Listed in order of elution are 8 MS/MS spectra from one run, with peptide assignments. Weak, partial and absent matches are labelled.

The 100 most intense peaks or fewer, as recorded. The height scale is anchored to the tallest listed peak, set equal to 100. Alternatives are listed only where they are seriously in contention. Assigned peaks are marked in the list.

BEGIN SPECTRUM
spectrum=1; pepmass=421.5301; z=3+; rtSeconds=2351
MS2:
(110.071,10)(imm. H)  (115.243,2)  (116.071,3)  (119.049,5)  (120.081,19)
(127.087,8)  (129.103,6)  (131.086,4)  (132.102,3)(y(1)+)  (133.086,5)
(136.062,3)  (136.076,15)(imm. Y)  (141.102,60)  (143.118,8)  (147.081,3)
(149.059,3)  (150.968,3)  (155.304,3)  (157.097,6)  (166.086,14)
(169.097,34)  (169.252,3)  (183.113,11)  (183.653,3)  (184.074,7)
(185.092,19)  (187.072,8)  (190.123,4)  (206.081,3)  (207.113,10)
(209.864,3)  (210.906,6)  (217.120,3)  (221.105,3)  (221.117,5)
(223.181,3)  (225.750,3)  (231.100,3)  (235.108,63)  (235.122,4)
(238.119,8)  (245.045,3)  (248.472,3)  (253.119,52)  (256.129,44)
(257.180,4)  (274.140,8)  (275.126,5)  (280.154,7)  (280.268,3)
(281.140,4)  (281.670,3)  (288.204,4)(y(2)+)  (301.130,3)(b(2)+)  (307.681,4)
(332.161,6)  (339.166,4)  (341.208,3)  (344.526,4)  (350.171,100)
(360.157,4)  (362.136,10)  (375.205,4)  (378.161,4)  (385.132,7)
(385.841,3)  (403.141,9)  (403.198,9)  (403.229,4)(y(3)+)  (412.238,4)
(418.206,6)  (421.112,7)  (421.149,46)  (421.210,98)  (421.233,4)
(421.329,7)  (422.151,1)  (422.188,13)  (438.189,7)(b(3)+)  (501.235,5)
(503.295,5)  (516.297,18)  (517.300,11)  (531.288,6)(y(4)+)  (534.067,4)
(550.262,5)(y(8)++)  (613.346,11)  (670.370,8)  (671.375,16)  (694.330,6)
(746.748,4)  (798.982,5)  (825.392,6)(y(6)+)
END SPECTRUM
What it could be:
- YHHYMQDRI (strong)

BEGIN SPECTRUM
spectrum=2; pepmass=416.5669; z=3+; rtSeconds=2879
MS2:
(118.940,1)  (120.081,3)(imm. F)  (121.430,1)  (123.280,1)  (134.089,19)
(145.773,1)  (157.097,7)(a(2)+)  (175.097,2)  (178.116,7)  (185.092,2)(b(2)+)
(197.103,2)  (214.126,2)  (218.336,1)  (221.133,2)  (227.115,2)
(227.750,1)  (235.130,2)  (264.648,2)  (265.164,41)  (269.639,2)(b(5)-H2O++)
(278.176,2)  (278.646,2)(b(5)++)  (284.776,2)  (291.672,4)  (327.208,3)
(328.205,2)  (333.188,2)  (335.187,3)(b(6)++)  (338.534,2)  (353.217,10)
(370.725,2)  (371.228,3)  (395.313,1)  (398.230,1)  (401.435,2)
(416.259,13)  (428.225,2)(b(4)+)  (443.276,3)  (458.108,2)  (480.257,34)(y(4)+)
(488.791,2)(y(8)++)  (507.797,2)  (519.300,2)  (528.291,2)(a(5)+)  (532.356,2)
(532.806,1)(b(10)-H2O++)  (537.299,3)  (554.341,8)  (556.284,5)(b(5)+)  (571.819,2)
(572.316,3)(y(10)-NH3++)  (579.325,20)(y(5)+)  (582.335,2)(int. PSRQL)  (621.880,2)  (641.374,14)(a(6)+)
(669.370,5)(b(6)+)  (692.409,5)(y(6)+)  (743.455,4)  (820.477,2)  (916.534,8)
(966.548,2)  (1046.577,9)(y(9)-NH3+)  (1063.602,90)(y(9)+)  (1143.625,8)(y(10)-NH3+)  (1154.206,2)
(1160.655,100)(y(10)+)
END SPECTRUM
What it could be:
- SPSRQLVGRTF (very strong)

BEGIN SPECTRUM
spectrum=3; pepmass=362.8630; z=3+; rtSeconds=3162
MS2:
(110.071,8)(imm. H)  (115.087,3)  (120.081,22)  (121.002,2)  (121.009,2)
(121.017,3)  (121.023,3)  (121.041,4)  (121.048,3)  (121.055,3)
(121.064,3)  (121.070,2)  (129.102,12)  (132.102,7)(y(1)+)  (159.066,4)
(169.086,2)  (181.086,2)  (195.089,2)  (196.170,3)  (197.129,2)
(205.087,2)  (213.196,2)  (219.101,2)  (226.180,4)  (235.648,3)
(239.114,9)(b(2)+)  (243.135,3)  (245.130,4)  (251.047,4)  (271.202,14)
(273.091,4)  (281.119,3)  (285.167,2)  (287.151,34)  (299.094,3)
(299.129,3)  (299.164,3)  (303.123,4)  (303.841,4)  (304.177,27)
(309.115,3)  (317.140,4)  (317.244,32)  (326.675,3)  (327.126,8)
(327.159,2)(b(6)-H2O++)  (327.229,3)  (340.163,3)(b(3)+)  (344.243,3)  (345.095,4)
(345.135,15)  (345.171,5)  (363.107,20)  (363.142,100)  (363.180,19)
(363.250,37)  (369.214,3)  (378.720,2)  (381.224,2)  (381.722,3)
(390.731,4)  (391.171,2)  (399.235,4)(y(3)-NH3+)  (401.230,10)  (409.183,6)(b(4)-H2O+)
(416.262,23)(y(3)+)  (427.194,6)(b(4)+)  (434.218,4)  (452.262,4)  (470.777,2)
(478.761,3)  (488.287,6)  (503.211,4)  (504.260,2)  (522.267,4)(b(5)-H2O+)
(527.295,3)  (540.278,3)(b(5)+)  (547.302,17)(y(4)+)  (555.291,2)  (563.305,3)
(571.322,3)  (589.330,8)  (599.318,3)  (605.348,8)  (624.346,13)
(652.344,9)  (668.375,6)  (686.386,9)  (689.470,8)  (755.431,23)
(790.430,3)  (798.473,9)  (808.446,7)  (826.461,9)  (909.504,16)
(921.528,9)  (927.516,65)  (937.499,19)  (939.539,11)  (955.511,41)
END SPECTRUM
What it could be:
- THTSLMQRL (strong)
Further peaks fit a co-eluting peptide: FRPPTRAEL, 3+, precursor 362.87. Ions: b(2)+ at 304.18 | b(3)+ at 401.23 | y(4)+ at 488.29 | y(5)+ at 589.33 | y(6)+ at 686.39 | b(6)+ at 755.43 | y(8)+ at 939.54 | b(8)+ at 955.51

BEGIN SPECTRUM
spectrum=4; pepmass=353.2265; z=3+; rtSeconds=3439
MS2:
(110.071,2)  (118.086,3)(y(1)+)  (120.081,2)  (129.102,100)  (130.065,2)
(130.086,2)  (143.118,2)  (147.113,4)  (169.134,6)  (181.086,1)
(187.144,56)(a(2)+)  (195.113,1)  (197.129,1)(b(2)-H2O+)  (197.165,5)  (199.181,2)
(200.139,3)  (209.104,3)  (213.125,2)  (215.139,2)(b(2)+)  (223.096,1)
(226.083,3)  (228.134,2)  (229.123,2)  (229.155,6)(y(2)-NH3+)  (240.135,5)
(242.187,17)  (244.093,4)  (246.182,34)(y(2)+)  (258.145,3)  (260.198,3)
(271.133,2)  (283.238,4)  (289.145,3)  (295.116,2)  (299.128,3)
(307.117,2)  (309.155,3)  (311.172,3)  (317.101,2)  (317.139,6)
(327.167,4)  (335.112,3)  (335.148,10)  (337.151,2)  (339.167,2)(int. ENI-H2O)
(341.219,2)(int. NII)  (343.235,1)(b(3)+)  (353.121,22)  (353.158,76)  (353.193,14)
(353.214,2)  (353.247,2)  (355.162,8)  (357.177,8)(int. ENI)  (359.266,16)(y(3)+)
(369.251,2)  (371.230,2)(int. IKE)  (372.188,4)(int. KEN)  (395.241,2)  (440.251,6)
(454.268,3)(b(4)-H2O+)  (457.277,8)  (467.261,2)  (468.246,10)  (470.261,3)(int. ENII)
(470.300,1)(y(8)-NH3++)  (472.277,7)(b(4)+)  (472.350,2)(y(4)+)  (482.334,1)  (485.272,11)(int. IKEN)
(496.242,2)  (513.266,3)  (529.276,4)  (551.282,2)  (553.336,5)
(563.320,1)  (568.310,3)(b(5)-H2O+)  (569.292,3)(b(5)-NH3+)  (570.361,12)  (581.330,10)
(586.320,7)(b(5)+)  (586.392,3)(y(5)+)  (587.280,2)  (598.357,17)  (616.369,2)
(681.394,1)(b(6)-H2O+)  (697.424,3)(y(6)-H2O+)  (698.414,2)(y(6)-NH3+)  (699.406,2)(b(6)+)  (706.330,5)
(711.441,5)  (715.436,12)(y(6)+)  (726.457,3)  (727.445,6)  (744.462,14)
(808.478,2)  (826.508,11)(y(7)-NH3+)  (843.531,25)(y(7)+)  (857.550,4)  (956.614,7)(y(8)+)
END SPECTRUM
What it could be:
- TIKENIIKV (very strong)

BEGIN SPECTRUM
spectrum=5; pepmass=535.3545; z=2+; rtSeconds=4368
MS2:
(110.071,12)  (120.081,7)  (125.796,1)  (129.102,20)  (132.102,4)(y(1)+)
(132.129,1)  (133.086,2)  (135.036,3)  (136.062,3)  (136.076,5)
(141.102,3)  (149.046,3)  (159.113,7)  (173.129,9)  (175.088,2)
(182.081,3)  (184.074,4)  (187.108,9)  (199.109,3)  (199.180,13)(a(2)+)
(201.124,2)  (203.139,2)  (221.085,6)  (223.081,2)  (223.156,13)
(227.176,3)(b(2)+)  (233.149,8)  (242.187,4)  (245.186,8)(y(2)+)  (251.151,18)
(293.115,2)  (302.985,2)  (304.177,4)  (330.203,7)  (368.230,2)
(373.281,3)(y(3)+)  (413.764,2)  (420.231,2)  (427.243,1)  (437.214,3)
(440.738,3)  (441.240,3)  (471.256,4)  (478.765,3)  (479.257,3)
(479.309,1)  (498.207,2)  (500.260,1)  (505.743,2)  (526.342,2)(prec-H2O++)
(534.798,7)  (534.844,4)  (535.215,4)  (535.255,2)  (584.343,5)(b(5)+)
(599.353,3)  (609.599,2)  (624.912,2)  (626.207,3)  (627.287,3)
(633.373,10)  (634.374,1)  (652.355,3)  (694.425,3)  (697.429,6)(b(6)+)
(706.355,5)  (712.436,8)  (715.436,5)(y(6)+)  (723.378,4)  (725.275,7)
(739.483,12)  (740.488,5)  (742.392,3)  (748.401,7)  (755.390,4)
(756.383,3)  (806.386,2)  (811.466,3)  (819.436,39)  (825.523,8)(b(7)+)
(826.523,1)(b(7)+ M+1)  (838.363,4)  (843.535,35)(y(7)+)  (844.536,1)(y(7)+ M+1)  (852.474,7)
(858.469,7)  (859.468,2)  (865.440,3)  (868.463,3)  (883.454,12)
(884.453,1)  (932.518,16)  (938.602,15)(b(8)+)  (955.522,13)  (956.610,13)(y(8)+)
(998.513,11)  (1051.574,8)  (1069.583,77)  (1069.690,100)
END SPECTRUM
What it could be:
- ILKDNIKLL (very strong)

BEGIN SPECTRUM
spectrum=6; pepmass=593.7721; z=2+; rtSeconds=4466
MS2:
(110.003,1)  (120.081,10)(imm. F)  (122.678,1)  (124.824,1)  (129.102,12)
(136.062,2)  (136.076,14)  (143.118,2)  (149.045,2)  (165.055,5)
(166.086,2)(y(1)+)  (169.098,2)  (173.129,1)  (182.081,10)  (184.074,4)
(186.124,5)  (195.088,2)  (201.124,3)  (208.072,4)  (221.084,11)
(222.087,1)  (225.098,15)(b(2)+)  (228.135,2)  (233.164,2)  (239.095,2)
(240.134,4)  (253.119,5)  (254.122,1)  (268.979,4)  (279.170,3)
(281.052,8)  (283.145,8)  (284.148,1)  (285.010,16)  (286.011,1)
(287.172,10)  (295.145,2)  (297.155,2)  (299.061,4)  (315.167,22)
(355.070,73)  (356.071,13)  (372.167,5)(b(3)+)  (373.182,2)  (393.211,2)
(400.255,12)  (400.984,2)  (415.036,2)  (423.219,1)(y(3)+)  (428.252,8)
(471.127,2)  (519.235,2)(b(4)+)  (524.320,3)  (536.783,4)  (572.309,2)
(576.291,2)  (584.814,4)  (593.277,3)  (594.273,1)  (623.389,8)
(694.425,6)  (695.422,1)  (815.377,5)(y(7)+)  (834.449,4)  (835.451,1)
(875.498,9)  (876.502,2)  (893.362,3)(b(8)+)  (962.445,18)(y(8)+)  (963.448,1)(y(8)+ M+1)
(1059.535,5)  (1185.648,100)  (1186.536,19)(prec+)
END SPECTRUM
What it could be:
- SHFFMGGEKF (strong)

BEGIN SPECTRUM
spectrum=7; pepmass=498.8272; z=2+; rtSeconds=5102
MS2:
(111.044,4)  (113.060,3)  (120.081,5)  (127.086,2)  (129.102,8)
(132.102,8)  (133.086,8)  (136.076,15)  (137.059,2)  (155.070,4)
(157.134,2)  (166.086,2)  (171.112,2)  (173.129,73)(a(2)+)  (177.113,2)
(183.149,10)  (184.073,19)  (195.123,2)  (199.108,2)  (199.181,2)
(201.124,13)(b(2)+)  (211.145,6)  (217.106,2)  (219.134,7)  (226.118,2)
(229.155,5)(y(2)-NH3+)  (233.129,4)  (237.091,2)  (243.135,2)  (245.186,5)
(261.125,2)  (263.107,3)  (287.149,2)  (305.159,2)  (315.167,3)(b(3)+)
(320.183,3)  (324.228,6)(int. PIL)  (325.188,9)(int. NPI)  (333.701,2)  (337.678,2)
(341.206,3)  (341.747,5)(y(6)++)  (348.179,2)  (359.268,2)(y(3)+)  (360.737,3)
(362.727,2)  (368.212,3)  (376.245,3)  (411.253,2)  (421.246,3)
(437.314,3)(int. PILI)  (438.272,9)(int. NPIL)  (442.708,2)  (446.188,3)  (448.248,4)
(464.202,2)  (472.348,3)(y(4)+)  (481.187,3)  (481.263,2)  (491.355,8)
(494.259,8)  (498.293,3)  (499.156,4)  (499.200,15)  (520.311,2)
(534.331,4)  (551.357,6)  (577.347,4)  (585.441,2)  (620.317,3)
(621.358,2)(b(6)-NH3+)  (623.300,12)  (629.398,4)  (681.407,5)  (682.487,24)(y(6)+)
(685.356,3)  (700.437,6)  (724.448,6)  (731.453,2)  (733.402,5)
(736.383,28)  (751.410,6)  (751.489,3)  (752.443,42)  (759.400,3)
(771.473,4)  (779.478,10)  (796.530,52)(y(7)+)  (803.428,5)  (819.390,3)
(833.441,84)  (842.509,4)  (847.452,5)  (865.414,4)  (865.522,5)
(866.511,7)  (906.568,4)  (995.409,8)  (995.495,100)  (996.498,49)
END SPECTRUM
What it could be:
- TVNPILIKV (very strong)

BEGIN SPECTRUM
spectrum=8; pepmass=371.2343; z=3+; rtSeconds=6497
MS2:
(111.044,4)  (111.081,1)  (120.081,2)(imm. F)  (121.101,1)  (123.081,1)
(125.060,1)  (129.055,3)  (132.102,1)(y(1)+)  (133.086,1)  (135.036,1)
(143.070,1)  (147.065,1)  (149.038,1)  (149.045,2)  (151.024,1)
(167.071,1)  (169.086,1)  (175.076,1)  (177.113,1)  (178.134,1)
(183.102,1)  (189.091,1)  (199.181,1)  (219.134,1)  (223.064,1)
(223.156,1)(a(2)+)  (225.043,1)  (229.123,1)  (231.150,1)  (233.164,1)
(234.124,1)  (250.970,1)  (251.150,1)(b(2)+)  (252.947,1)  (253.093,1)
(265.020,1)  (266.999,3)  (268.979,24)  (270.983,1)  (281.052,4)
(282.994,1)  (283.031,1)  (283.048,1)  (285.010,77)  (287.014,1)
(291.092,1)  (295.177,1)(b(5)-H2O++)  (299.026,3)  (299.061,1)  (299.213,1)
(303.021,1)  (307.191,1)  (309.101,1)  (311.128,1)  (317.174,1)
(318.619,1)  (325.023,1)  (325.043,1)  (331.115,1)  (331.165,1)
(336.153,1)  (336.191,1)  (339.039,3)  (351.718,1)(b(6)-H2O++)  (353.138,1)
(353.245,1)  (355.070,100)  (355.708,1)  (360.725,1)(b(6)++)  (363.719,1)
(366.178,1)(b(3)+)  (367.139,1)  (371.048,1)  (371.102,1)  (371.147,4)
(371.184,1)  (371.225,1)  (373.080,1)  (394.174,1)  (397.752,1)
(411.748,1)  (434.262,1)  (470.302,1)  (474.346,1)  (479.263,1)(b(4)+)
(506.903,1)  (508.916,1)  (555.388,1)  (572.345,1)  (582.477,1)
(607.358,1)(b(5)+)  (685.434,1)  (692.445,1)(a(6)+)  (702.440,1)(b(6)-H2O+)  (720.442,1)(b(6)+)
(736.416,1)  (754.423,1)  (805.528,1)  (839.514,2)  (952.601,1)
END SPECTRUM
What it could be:
- IHDIKLLFL (weak)

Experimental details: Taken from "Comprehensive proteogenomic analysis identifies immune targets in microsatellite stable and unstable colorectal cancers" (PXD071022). Derived from Homo sapiens. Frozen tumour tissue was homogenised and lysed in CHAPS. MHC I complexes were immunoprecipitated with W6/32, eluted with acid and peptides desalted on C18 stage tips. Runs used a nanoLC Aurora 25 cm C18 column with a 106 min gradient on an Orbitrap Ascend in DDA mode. Sample conditions: material: primary tumor tissue (colon); clinical group: colorectal adenocarcinoma; extract: HLA class I peptides (W6/32 immunoprecipitation). The peptides were not produced by a protease digestion step. The experiment used Orbitrap Ascend as its mass spectrometer.